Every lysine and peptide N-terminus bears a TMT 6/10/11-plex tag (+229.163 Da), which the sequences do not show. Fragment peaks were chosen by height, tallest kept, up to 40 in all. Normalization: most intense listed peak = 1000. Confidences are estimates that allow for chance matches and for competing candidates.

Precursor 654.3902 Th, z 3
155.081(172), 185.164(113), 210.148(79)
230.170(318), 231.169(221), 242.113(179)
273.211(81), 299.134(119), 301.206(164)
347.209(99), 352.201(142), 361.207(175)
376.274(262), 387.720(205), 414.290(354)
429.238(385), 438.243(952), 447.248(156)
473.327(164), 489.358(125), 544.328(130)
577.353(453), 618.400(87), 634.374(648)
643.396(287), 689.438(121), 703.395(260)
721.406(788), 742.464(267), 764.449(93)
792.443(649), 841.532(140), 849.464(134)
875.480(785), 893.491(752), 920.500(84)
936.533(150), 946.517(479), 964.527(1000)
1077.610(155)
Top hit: SGGIVVVVGM[Oxidation]GAAEIK
Est. probability: 0.99
Calculated mass: 1960.1433 Da
Intensity explained: 27%
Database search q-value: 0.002
From protein: Sorbitol dehydrogenase (Sord1, Q960H1)
Protein positions: 263-278
Order not shown by the fragments: S1-I4, V8-G9, M10-A12
Peaks accounted for: 964.527: y7; 946.517: y7-H2O; 230.170: tag ion; 643.396: b5; 742.464: b6; 376.274: y1; 841.532: b7; 544.328: b4; 489.358: y2; 689.438: y4; 618.400: y3

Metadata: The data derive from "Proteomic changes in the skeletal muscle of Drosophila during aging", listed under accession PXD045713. The sample was obtained from Drosophila melanogaster. Experimental condition: run type: fraction series; strain: w1118; material: thorax (skeletal muscle), male; mixed conditions: age 1 week and 8 weeks; fraction: 3. The proteins underwent trypsin digestion. The mass spectrometer used was Orbitrap Fusion, with HCD as the fragmentation method.